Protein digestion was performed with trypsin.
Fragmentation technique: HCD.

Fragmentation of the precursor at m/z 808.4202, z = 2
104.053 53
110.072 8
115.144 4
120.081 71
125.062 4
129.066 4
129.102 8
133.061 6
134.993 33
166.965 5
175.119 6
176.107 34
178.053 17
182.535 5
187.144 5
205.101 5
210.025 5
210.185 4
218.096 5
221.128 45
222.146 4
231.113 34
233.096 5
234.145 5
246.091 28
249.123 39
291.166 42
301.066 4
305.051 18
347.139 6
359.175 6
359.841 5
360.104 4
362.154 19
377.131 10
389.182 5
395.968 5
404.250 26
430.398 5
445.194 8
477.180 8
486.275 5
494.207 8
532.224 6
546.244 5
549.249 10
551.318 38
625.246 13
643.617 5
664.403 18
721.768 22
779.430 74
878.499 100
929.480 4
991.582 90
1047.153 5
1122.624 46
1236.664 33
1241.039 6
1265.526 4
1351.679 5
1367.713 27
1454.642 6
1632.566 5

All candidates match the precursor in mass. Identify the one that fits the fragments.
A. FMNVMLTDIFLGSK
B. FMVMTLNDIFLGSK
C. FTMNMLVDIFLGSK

Select C (FTMNMLVDIFLGSK). Matched b and y fragment ions: 6 for A, 6 for B and 14 for C.

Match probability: 0.99
Peak annotations: imm. M = 104.053, imm. F = 120.081, y1-H2O = 129.102, internal TM-CO = 205.101, internal MN-CO = 218.096, a2 = 221.128, b2-H2O = 231.113, internal TM = 233.096, y2 = 234.145, internal MN = 246.091, b2 = 249.123, y3 = 291.166, internal TMN = 347.139, internal NML = 359.175, b3-H2O = 362.154, internal MNM = 377.131, y4 = 404.250, b4-NH3 = 477.180, b4 = 494.207, y5 = 551.318, b5 = 625.246, y6 = 664.403, y7 = 779.430, y8 = 878.499, y9 = 991.582, y10 = 1122.624, y11 = 1236.664, y12 = 1367.713